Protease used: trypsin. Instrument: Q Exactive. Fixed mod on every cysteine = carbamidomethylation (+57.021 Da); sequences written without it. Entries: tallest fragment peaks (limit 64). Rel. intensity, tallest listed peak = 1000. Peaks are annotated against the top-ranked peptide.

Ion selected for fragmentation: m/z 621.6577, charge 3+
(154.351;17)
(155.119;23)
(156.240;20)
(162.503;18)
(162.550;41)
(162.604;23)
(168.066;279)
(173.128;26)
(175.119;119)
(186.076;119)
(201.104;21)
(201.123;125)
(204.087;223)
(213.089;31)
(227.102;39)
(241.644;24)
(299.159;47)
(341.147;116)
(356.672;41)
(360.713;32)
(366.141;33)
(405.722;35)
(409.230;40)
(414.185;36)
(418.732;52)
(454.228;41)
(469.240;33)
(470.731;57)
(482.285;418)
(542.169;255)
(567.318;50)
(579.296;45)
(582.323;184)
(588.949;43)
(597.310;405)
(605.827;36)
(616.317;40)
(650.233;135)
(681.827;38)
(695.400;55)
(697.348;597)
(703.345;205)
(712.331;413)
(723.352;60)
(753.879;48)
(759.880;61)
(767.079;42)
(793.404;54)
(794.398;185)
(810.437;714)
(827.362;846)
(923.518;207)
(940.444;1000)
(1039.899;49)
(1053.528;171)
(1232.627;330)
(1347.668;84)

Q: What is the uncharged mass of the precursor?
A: Computed: 1861.951 Da. Method: (m/z − 1.00728) × 3.

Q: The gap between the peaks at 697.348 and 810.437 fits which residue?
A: Between the peaks lies a gap of 113.089, matching leucine or isoleucine (L/I), for which the residue mass is 113.084.

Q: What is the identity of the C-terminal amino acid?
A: Arginine (R).

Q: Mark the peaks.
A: y1 (175.119); y4 (482.285); y4++ (241.644); y5 (597.310); y5++ (299.159); y6 (712.331); y6++ (356.672); y7 (827.362); y7++ (414.185); y8 (940.444); y8++ (470.731); y9 (1053.528); y13++ (753.879); b6 (697.348); b7 (810.437); b7++ (405.722); b8 (923.518); b7-NH3 (793.404); b10-H2O++ (567.318); a2 (201.123); int. PE (227.102); int. PEN (341.147); int. PENI (454.228); int. KPEN (469.240)

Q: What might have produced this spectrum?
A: DLKPENILLDDN(+0.98)GHIR [0.99]

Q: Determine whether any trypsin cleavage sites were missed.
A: It has none.